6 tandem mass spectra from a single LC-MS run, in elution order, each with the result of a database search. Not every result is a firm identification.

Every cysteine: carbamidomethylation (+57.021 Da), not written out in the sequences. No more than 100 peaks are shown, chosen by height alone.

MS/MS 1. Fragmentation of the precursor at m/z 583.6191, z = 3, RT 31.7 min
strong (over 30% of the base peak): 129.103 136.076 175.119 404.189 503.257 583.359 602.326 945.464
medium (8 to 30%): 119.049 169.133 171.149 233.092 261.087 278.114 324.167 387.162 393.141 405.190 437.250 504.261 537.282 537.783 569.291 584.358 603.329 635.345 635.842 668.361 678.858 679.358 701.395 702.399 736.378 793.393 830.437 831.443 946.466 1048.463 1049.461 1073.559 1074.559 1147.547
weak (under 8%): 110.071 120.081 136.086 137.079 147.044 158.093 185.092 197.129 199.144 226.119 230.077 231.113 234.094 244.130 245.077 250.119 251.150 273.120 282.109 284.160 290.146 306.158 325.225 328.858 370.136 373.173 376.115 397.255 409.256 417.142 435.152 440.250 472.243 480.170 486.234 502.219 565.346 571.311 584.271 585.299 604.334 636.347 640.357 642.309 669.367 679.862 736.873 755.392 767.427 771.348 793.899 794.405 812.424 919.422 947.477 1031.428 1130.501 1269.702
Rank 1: YNDSPVKDEVVVNDR, high
Identified fragments:
mz,ion
136.08,immonium Y
137.08,immonium Y isotope
158.09,y1-NH3
169.13,internal PV-CO
171.15,internal VV-CO
175.12,y1
185.09,internal SP
197.13,internal PV
199.14,internal VV
230.08,internal ND
244.13,internal KD
245.08,internal DE
250.12,a2
261.09,b2-NH3
273.12,y2-NH3
278.11,b2
284.16,internal SPV
290.15,y2
325.23,internal PVK
373.17,internal KDE
376.12,b3-NH3
387.16,y3-NH3
393.14,b3
404.19,y3
405.19,y3 isotope
440.25,internal PVKD
472.24,internal VKDE
480.17,b4
486.23,y4-NH3
503.26,y4
504.26,y4 isotope
537.28,y9++
537.78,y9++ isotope
569.29,internal PVKDE
585.30,y5-NH3
602.33,y5
603.33,y5 isotope
604.33,y5 2nd isotope
635.35,y11++
635.84,y11++ isotope
636.35,y11++ 2nd isotope
668.36,internal PVKDEV
669.37,internal PVKDEV isotope
678.86,y12++
679.36,y12++ isotope
679.86,y12++ 2nd isotope
701.40,y6
702.40,y6 isotope
736.38,y13++
736.87,y13++ isotope
793.39,y14++
793.90,y14++ isotope
794.41,y14++ 2nd isotope
812.42,y7-H2O
830.44,y7
831.44,y7 isotope
919.42,b8
945.46,y8
946.47,y8 isotope
947.48,y8 2nd isotope
1031.43,b9-NH3
1048.46,b9
1049.46,b9 isotope
1073.56,y9
1074.56,y9 isotope
1130.50,b10-NH3

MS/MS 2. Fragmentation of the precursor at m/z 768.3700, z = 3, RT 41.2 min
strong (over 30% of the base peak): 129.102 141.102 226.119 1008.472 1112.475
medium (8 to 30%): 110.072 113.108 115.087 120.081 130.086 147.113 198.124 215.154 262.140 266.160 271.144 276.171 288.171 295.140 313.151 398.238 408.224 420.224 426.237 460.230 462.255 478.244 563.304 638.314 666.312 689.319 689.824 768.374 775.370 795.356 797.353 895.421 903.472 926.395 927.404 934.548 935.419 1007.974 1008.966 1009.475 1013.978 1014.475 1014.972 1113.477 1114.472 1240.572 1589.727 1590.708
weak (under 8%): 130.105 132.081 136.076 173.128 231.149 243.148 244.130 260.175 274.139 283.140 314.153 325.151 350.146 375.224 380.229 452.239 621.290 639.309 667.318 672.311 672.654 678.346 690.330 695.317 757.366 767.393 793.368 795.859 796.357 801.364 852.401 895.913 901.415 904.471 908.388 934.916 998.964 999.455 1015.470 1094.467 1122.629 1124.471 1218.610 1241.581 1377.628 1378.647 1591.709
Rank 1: (ac)-DMMVFIFHKWFTDYRPK, very low
Identified fragments:
mz,ion
110.07,immonium H
120.08,immonium F
129.10,y1-H2O
130.09,y1-NH3
130.11,y1-H2O isotope
136.08,immonium Y
147.11,y1
678.35,y5
689.32,b10++
689.82,b10++ isotope
690.33,b10++ 2nd isotope
768.37,parent+++
908.39,b7-H2O
1377.63,b10

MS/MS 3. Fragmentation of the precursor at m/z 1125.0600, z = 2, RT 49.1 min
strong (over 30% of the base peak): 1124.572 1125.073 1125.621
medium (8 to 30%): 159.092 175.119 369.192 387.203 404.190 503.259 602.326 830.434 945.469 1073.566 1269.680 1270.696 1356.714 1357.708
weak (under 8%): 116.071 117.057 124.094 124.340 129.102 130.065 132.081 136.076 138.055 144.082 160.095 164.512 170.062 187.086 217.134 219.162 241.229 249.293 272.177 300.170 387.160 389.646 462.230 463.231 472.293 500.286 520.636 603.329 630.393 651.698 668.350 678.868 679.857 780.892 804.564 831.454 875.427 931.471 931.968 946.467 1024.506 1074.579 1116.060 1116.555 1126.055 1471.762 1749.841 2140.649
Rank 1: LSWLYN(deam)DSPVKDEVVVNDR, medium; else LSWLYNDSPVKDEVVVNDR selected as M+1, very low
The extra dalton could be deamidation or an isotope peak.
Identified fragments for the first candidate:
mz,ion
136.08,immonium Y
159.09,immonium W
160.10,immonium W isotope
175.12,y1
272.18,internal WL-CO
300.17,internal WL
369.19,b3-H2O
387.16,y3-NH3
387.20,b3
404.19,y3
472.29,a4
500.29,b4
503.26,y4
602.33,y5
603.33,y5 isotope
678.87,y12++
830.43,y7
875.43,y15++
945.47,y8
946.47,y8 isotope
1073.57,y9
1074.58,y9 isotope
1116.06,parent-H2O++
1116.56,parent-H2O++ isotope
1269.68,y11
1356.71,y12
1357.71,y12 isotope
1471.76,y13
1749.84,y15

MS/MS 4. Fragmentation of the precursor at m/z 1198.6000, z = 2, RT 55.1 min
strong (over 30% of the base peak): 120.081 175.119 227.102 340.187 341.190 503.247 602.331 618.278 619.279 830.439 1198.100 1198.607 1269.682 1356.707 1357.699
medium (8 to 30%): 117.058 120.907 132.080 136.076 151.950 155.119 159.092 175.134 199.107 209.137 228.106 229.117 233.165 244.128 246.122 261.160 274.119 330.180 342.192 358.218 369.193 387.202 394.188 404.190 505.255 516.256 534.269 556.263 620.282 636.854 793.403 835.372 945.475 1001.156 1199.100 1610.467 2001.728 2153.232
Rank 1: FLSWLYNDSPVKDEVVVNDR selected as M+1, fairly high
Identified fragments:
mz,ion
120.08,immonium F
136.08,immonium Y
159.09,immonium W
175.12,y1
229.12,internal EV
233.17,a2
244.13,internal KD
246.12,internal SW-CO
261.16,b2
274.12,internal SW
330.18,b3-H2O
369.19,internal LSW-H2O
387.20,internal LSW
404.19,y3
516.26,b4-H2O
534.27,b4
602.33,y5
793.40,y14++
830.44,y7
945.48,y8
1198.10,parent++
1198.61,parent++ isotope
1199.10,parent++ 2nd isotope
1269.68,y11
1356.71,y12
1357.70,y12 isotope

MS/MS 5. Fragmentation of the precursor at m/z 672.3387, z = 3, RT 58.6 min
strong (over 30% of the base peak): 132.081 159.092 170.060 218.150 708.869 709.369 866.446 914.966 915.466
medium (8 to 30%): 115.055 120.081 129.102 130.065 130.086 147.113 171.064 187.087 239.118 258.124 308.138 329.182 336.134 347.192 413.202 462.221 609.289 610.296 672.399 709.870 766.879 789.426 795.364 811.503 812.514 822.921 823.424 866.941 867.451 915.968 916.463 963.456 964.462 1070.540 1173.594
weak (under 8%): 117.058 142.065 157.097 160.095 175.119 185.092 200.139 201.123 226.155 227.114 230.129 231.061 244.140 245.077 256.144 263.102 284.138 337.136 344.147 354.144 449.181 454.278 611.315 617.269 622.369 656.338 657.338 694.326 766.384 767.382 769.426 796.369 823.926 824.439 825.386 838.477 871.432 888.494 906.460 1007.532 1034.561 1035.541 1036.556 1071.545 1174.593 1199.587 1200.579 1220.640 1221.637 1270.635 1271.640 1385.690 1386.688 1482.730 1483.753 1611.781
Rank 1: WPSLDSRPLPAWFDEAK, high
Identified fragments:
mz,ion
120.08,immonium F
129.10,y1-H2O
130.09,y1-NH3
147.11,y1
157.10,internal PS-CO
159.09,immonium W
160.10,immonium W isotope
185.09,internal PS
200.14,y2-H2O
201.12,y2-NH3
218.15,y2
230.13,internal AW-CO
244.14,internal SR
245.08,internal DE
256.14,a2
258.12,internal AW
263.10,internal FD
284.14,b2
329.18,y3-H2O
347.19,y3
413.20,b7-NH3++
449.18,internal WFD
454.28,internal SRPL
462.22,y4
609.29,y5
610.30,y5 isotope
617.27,internal PAWFD
656.34,y11-H2O++
708.87,y12++
709.37,y12++ isotope
709.87,y12++ 2nd isotope
766.38,y13++
766.88,y13++ isotope
767.38,y13++ 2nd isotope
795.36,y6
796.37,y6 isotope
822.92,y14++
823.42,y14++ isotope
823.93,y14++ 2nd isotope
825.39,b7-NH3
866.45,y15++
866.94,y15++ isotope
906.46,y16-NH3++
914.97,y16++
915.47,y16++ isotope
915.97,y16++ 2nd isotope
916.46,y16++ 3rd isotope
963.46,y8
964.46,y8 isotope
1173.59,y10
1174.59,y10 isotope
1220.64,b11
1221.64,b11 isotope

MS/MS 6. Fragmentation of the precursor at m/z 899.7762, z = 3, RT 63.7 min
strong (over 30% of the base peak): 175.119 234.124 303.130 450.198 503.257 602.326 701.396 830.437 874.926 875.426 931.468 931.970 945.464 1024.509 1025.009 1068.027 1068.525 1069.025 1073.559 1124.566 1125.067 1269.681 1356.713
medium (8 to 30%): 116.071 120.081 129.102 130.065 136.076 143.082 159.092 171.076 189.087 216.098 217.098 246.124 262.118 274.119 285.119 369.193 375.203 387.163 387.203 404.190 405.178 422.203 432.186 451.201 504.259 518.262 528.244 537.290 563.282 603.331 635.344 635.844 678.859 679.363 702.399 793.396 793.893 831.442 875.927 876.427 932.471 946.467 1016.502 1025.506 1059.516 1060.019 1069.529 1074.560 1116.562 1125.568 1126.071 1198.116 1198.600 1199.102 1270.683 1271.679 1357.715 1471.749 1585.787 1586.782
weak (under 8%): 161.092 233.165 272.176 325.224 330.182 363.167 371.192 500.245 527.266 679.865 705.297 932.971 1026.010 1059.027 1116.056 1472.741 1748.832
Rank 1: STNFLSWLYNDSPVKDEVVVNDR, high
Identified fragments:
mz,ion
120.08,immonium F
136.08,immonium Y
159.09,immonium W
161.09,a2
171.08,b2-H2O
175.12,y1
189.09,b2
216.10,internal TN
234.12,internal NF-CO
246.12,internal SW-CO
262.12,internal NF
274.12,internal SW
285.12,b3-H2O
303.13,b3
325.22,internal PVK
363.17,internal TNF
369.19,internal LSW-H2O
375.20,internal NFL
387.16,y3-NH3
387.20,internal LSW
404.19,y3
422.20,a4
432.19,b4-H2O
450.20,b4
451.20,b4 isotope
503.26,y4
504.26,y4 isotope
563.28,b5
602.33,y5
603.33,y5 isotope
635.34,y11++
635.84,y11++ isotope
678.86,y12++
679.36,y12++ isotope
679.87,y12++ 2nd isotope
701.40,y6
702.40,y6 isotope
793.40,y14++
793.89,y14++ isotope
830.44,y7
831.44,y7 isotope
874.93,y15++
875.43,y15++ isotope
875.93,y15++ 2nd isotope
876.43,y15++ 3rd isotope
931.47,y16++
931.97,y16++ isotope
932.47,y16++ 2nd isotope
932.97,y16++ 3rd isotope
945.46,y8
946.47,y8 isotope
1024.51,y17++
1025.01,y17++ isotope
1025.51,y17++ 2nd isotope
1026.01,y17++ 3rd isotope
1059.03,y18-H2O++
1059.52,y18-NH3++
1060.02,y18-NH3++ isotope
1068.03,y18++
1068.53,y18++ isotope
1069.03,y18++ 2nd isotope
1069.53,y18++ 3rd isotope
1073.56,y9
1074.56,y9 isotope
1116.06,y19-NH3++
1116.56,y19-NH3++ isotope
1124.57,y19++
1125.07,y19++ isotope
1125.57,y19++ 2nd isotope
1126.07,y19++ 3rd isotope
1269.68,y11
1270.68,y11 isotope
1271.68,y11 2nd isotope
1356.71,y12
1357.72,y12 isotope
1471.75,y13
1472.74,y13 isotope
1585.79,y14
1586.78,y14 isotope
1748.83,y15

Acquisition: The specimen is from Homo sapiens. Precursors were fragmented using HCD.